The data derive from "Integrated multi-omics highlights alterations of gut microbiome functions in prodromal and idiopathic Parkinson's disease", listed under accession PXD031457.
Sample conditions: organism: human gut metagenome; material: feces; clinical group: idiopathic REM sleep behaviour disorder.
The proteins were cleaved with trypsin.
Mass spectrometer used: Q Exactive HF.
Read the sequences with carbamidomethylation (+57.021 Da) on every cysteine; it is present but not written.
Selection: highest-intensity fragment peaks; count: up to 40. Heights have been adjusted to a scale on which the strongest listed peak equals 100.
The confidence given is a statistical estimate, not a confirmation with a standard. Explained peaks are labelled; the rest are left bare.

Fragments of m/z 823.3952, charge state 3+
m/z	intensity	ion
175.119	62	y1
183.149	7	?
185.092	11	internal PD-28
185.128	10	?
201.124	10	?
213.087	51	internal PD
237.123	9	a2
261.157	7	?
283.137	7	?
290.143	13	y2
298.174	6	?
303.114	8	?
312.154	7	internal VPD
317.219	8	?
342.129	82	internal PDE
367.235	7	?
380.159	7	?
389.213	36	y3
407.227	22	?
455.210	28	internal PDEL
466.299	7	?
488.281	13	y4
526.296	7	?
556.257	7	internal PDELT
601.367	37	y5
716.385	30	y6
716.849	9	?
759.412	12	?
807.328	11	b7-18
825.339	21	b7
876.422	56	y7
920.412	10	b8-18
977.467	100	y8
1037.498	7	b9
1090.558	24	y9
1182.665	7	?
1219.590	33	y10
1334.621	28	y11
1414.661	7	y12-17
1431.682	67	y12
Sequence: TYM(ox)DQGLLVPDELTCDLVVDR
P(correct): 0.99
Cleavages seen: 13 of 20
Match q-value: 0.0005
Observed mass: 2467.164 Da
Order not fixed by the main ion series: T1-L7, L8-V9